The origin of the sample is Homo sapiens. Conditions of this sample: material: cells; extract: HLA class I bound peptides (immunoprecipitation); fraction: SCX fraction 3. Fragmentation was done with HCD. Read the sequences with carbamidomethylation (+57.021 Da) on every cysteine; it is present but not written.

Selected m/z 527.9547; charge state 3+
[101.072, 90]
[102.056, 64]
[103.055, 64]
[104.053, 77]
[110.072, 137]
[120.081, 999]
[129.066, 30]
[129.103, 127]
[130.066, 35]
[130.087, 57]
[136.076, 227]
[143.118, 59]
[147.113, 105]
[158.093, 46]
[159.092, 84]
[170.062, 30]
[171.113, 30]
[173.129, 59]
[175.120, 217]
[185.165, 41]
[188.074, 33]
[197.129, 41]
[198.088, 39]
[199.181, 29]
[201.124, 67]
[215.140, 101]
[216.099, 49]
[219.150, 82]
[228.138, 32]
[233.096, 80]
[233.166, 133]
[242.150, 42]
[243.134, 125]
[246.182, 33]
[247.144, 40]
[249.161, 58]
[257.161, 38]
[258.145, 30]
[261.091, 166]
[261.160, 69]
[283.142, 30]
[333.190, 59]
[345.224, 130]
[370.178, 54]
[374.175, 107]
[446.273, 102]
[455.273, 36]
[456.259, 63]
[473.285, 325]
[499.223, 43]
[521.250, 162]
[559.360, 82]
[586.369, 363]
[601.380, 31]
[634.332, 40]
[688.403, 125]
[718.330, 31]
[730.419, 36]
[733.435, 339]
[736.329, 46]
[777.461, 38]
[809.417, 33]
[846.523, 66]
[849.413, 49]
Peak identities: imm(Q) = 101.072 | imm(E) = 102.056 | imm(M) = 104.053 | imm(F) = 120.081 | internal AV-CO = 143.118 | y(1)-NH3 = 158.093 | internal AV = 171.113 | y(1) = 175.120 | internal SQ-H2O = 198.088 | internal EL-CO = 215.140 | internal SQ = 216.099 | a(2) = 233.096 | internal LF-CO = 233.166 | internal QL = 242.150 | internal EL = 243.134 | y(2)-NH3 = 257.161 | b(2) = 261.091 | internal LF = 261.160 | y(3) = 345.224 | b(3) = 374.175 | y(4)-H2O = 455.273 | y(4)-NH3 = 456.259 | y(4) = 473.285 | b(4) = 521.250 | y(5) = 586.369 | b(6)-H2O = 718.330 | y(6) = 733.435 | b(6) = 736.329 | y(7) = 846.523 | b(7) = 849.413
Rank 1: MELFSQLFIQAVR - 99%
PTMs: none; Mass error: +2.4 ppm; Share of listed intensity explained: 66%; Source protein: Cancer-related nucleoside-triphosphatase (NTPCR, Q9BSD7)